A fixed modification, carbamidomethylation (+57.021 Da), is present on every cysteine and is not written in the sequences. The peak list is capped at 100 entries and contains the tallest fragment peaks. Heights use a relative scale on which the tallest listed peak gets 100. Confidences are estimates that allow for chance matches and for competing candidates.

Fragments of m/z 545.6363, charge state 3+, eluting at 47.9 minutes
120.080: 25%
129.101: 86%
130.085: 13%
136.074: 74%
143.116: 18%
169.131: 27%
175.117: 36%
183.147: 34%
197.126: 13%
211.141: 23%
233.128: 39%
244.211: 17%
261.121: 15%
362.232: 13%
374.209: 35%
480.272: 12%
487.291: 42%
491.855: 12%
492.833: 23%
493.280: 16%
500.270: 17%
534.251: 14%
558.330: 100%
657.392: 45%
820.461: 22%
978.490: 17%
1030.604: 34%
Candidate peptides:
* M(+15.99)IESKPLYVAIAQR	99%
Mods: oxidation on M1 | Precursor mass error: +0.6 ppm | Matched intensity: 64% | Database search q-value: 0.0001 | From protein: Polyadenylate-binding protein 2 (PAB2, P42731) | Protein's organism: Arabidopsis thaliana | Measured neutral mass: 1633.887 Da | Order not shown by the fragments: M1-I2, E3-K5, P6-L7, A12-Q13
Peak assignments: 558.33 y5 | 136.07 Imm-Y | 657.39 y6 | 487.29 y4 | 233.13 a2 | 175.12 y1 | 374.21 y3 | 1030.60 y9 | 183.15 internal-PL-CO | 211.14 internal-PL | 820.46 y7 | 978.49 b8 | 261.12 b2 | 197.13 b2-CH4SO

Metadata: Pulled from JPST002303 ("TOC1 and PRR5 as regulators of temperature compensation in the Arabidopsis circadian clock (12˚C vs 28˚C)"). Organism(s): Arabidopsis thaliana. Protein cleavage by trypsin. How were the spectra acquired? On Orbitrap Exploris 480, using HCD.